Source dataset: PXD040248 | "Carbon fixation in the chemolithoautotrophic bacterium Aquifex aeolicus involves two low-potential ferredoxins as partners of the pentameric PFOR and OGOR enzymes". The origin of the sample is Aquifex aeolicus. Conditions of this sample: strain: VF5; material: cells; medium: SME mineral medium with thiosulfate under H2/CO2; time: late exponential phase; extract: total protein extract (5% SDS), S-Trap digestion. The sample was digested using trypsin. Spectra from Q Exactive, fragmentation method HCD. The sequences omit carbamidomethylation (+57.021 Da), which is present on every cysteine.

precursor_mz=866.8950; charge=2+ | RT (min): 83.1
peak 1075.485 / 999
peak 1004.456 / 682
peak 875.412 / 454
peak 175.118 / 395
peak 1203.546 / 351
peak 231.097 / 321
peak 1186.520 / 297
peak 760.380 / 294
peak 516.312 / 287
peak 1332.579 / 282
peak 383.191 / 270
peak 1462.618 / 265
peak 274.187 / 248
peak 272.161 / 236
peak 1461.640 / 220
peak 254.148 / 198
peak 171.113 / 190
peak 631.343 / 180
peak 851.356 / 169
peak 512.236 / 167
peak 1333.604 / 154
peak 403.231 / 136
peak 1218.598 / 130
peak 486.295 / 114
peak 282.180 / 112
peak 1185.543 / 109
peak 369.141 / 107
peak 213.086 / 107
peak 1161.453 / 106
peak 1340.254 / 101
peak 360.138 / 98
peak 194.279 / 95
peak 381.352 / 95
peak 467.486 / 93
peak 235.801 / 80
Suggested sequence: GLTEEQAEDEDIEVR
Reliability: 99%
Next best: n/a
PTMs: none; Calculated monoisotopic mass: 1731.7799 Da; Precursor error: -2.6 ppm; Matched intensity: 80%; Cleavages seen: 13 of 14; Source protein: Dihydrolipoyl dehydrogenase (lpdA, O66945); Location: 356-370; Neutral mass: 1731.775 Da; Termini: one end was not made by the enzyme
Fragment annotation: b2 = 171.113; y1 = 175.118; internal TE-H2O = 213.086; internal TE = 231.097; b3-H2O = 254.148; b3 = 272.161; y2 = 274.187; internal TEE = 360.138; b4-H2O = 383.191; y3 = 403.231; b5-H2O = 512.236; y4 = 516.312; y5 = 631.343; y6 = 760.380; y7 = 875.412; y8 = 1004.456; y9 = 1075.485; y10-H2O = 1185.543; y10-NH3 = 1186.520; y10 = 1203.546; y11 = 1332.579; y12 = 1461.640